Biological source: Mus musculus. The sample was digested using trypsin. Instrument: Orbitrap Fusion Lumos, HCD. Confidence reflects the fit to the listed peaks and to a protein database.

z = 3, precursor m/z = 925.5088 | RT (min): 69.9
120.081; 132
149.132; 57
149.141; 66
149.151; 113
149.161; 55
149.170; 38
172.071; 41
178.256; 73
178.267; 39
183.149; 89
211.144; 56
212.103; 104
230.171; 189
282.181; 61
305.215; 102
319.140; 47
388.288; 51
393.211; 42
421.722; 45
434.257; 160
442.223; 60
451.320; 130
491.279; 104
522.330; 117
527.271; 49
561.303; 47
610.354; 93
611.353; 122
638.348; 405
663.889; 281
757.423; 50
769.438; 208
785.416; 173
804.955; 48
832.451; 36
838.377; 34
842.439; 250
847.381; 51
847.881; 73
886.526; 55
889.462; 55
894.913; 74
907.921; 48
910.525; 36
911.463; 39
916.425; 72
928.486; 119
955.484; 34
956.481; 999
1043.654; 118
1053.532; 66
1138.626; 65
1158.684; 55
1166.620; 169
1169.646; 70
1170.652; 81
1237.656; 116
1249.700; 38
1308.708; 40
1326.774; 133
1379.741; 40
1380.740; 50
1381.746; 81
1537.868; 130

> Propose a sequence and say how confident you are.
[TMTpro]-EGFFGNPLAPNPADK[TMTpro]C[Carbamidomethyl]K[TMTpro]
Confidence: almost certain, 99%

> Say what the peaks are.
b6	956.48
b3	638.35
y6++	663.89
b5	842.44
y8++	769.44
b4	785.42
b8	1166.62
b1	434.26
y6	1326.77
imm. F	120.08
y1	451.32
y8	1537.87
y2	611.35
a6	928.49
y3	1043.65
y3++	522.33
b9	1237.66
int(NP)	212.10
b2	491.28
intact tag	305.22
a3	610.35
int(PL-CO)	183.15
b7	1053.53
a8	1138.63
int(PLA)	282.18
int(PL)	211.14
y4	1158.68
a4	757.42
y9++	804.96
int(FGN)	319.14
int(GN)	172.07

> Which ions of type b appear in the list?
b1, b2, b3, b4, b5, b6, b7, b8 and b9.

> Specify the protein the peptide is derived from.
Laminin subunit gamma-1 (Lamc1, P02468), residues 864 to 880.